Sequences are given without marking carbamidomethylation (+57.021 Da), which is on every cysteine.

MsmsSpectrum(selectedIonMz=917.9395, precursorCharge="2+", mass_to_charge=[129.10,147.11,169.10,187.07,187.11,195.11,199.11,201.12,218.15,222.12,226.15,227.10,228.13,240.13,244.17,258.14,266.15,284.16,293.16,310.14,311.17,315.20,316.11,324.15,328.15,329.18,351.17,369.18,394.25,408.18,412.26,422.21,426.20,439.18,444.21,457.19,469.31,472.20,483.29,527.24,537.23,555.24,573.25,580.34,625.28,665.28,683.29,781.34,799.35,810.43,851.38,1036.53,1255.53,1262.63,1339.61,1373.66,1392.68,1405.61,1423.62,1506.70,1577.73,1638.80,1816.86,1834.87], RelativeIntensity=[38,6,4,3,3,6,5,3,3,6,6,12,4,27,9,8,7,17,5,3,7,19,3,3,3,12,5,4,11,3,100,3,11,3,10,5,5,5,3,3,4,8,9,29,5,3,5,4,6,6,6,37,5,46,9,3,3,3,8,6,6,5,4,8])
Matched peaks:
y1-H2O	129.10
y1	147.11
internal PA	169.10
internal AD	187.07
internal PP	195.11
internal EP-CO	199.11
y2-NH3	201.12
y2	218.15
internal EP	227.10
b2-H2O	240.13
b2	258.14
internal PAP	266.15
internal PET-H2O	310.14
b3-H2O	311.17
y3	315.20
internal ADE	316.11
internal PET	328.15
b3	329.18
y4-H2O	394.25
y4	412.26
b4-H2O	426.20
b4	444.21
internal EPET	457.19
y5	483.29
b5-H2O	555.24
b5	573.25
y6	580.34
internal PETEPA	625.28
internal PEPETE	683.29
b7-H2O	781.34
b7	799.35
y8	810.43
y10	1036.53
b11	1255.53
y12	1262.63
y13-H2O	1373.66
b13-H2O	1405.61
b13	1423.62
y14	1506.70
y15	1577.73
precursor	1834.87
Proposed sequence: EKADEPEPETEPAPPAK
Estimated confidence: 99%
Chemical formula: C79H123N19O31; Theoretical neutral mass: 1833.8632 Da; Precursor error: +0.7 ppm; Intensity explained: 81%; Cleavages seen: 12 of 16; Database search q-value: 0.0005; Order taken from the database: E1-K2, P6-E7, P8-E9, T10-E11

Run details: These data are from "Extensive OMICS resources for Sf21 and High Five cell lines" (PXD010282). Species listed for the study: Spodoptera frugiperda and Trichoplusia ni. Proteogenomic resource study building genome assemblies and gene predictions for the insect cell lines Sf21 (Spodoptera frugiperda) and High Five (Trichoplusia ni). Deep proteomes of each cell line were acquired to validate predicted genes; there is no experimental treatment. Experimental condition: strain: Sf21; material: cells; extract: tryptic peptides, high pH reversed-phase prefractionated; method: MaxQuant Andromeda peak list, HCD FTMS. Proteolysis was carried out with trypsin. Charge deconvolution was applied to those fragments whose charge was readable.